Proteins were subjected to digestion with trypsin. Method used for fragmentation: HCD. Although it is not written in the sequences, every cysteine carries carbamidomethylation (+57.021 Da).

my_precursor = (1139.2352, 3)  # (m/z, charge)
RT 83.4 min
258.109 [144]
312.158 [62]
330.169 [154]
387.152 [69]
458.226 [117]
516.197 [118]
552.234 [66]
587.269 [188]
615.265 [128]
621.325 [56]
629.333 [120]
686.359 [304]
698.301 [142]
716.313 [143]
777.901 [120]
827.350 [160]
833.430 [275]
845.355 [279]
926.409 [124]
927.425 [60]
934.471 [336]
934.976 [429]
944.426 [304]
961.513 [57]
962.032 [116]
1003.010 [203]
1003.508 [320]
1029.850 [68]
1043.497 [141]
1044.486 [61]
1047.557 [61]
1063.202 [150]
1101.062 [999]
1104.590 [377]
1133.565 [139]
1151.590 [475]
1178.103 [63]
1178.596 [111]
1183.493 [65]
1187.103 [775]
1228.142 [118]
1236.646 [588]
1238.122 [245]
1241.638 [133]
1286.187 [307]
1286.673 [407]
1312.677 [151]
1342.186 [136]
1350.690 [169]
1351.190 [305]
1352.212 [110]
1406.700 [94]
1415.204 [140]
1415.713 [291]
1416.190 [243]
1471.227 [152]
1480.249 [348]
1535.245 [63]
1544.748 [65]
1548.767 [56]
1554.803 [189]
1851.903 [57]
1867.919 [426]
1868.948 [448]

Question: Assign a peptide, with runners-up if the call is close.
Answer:
1) TEVQEEEVVATPVHPTDLEAHGTLFGPGQATR - very high, 99%

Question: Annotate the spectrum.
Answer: 258.109 int(QE), 312.158 b3-H2O, 330.169 b3, 387.152 int(QEE), 458.226 b4, 516.197 int(QEEE), 587.269 b5, 621.325 y12^2, 629.333 y6, 686.359 y7, 698.301 b6-H2O, 716.313 b6, 777.901 y15^2, 827.350 b7-H2O, 833.430 y8, 845.355 b7, 926.409 b8-H2O, 934.471 y18^2, 934.976 y18^2 isotope, 944.426 b8, 1003.010 y19^2, 1003.508 y19^2 isotope, 1043.497 b9, 1047.557 y10, 1101.062 y21^2, 1104.590 y11, 1133.565 precursor-NH3^3, 1151.590 y22^2, 1178.103 y23-H2O^2, 1178.596 y23-NH3^2, 1187.103 y23^2, 1228.142 y24-NH3^2, 1236.646 y24^2, 1241.638 y12, 1286.187 y25^2, 1312.677 y13, 1342.186 y26-NH3^2, 1350.690 y26^2, 1351.190 y26^2 isotope, 1406.700 y27-NH3^2, 1415.204 y27^2, 1415.713 y27^2 isotope, 1471.227 b28^2, 1535.245 b29^2, 1548.767 b14, 1554.803 y15, 1867.919 y18